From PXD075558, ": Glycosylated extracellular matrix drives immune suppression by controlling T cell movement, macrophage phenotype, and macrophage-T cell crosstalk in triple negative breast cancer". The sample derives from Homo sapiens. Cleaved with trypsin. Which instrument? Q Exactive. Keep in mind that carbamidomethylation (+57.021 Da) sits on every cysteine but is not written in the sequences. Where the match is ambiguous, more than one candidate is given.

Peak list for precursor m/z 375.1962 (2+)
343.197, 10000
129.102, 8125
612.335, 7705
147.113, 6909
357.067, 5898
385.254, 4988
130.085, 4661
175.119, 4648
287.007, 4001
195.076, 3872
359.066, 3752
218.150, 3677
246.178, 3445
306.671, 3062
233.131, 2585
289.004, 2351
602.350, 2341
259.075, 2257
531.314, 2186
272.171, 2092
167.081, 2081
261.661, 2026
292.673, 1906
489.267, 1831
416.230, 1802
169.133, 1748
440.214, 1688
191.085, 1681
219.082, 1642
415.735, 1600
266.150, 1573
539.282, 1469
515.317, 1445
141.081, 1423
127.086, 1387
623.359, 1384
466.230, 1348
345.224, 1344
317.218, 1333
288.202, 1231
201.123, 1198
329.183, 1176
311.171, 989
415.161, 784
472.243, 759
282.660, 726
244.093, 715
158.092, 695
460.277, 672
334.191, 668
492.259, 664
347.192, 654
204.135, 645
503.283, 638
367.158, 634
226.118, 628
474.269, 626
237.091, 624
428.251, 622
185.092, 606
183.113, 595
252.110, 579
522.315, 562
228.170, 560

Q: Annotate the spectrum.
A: y1 (147.11), y2 (218.15), y3 (347.19), y4 (460.28), y5 (531.31), y6 (602.35), b2 (219.08), y1-H2O (129.10), y1-NH3 (130.09), y2-NH3 (201.12), y3-H2O (329.18), y6-H2O(2+) (292.67), b3-CH4SO (226.12), b6-CH4SO (539.28), a2 (191.09), p-CH4SO(2+) (343.20)

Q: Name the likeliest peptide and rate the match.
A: M[Oxidation]AALEAK (99%)

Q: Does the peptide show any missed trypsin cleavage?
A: No missed sites.

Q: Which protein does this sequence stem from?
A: Lupus La protein (SSB, P05455), residues 10 to 16.

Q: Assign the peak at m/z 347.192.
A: Identity of m/z 347.192: y3 - the last 3 residues (EAK), charge 1+.

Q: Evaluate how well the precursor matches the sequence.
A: That is an error of -1.4 ppm, since the calculated m/z is 375.1967.